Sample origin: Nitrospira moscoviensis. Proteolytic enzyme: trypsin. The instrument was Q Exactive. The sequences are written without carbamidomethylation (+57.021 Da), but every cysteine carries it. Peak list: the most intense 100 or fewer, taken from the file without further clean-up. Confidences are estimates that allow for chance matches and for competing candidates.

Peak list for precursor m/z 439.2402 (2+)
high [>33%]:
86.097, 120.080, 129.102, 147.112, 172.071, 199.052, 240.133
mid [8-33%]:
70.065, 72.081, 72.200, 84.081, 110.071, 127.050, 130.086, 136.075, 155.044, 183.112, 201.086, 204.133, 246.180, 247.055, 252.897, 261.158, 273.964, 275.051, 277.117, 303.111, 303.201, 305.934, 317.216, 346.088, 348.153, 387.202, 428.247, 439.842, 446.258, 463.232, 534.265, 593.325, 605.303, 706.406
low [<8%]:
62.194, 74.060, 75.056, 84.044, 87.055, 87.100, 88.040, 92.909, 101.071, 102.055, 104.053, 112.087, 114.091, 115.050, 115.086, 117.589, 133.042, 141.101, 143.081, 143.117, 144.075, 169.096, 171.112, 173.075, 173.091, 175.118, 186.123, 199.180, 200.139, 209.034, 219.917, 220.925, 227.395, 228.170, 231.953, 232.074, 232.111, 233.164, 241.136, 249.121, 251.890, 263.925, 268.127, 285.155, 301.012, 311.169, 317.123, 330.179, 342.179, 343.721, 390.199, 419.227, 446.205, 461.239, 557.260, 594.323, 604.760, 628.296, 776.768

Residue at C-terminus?
Lysine, written K.

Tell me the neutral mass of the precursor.
876.466 Da; that is (m/z − 1.00728) times 2.

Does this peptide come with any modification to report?
No, none.

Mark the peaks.
- y(1), 147.112
- y(2), 246.180
- y(3), 317.216
- y(4), 446.258
- y(5), 593.325
- y(6), 706.406
- b(2), 172.071
- b(3), 285.155
- y(1)-H2O, 129.102
- y(1)-NH3, 130.086
- y(2)-H2O, 228.170
- y(4)-H2O, 428.247
- b(2)-NH3, 155.044
- b(3)-NH3, 268.127
- a(2), 144.075
- internal FEA, 348.153
- internal LFE, 390.199
- internal LFEA, 461.239
- V immonium, 72.081
- E-H2O immonium, 84.044
- K-NH3 immonium, 84.081
- L/I immonium, 86.097
- N immonium, 87.055
- E immonium, 102.055
- F immonium, 120.080
- L/I immonium M+1, 87.100
- b(2) M+1, 173.075
- y(5) M+1, 594.323

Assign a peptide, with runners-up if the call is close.
GNLFEAVK, 0.99

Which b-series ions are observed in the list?
b2 and b3.

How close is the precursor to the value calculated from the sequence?
The theoretical m/z is 439.2425, which gives an error of -5.3 ppm.

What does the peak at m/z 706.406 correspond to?
Peak m/z 706.406 -> y(6): the last 6 residues (LFEAVK), charge 1+.

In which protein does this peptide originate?
Uncharacterized protein (NITMOv2_3488, A0A0K2GFZ4), residues 257 to 264.